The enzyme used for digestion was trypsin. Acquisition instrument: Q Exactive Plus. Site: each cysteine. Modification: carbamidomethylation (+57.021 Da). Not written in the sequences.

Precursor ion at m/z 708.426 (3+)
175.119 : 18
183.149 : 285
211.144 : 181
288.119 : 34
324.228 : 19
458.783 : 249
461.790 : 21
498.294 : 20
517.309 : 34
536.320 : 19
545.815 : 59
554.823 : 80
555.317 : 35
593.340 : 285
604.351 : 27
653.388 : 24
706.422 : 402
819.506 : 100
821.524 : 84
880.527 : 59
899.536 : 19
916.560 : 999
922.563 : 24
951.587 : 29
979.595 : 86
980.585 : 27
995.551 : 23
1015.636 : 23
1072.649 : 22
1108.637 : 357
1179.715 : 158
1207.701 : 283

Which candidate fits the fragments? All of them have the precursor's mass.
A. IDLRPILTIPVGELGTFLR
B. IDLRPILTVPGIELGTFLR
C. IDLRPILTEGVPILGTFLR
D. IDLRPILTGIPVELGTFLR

C, i.e. IDLRPILTEGVPILGTFLR. Matched b and y fragment ions: 8 for A, 8 for B, 17 for C and 9 for D.

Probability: 99%
Fragment assignments:
y1: 175.119
internal PI-CO: 183.149
internal PI: 211.144
internal TEG: 288.119
internal PIL: 324.228
y8++: 458.783
b8++: 461.790
b4: 498.294
b9-H2O++: 517.309
y4: 536.320
b10-H2O++: 545.815
b10++: 554.823
y5: 593.340
b11++: 604.351
y6: 706.422
y7: 819.506
b7: 821.524
y8-NH3: 899.536
y8: 916.560
b8: 922.563
y9: 1015.636
y10: 1072.649
b10: 1108.637
a11: 1179.715
b11: 1207.701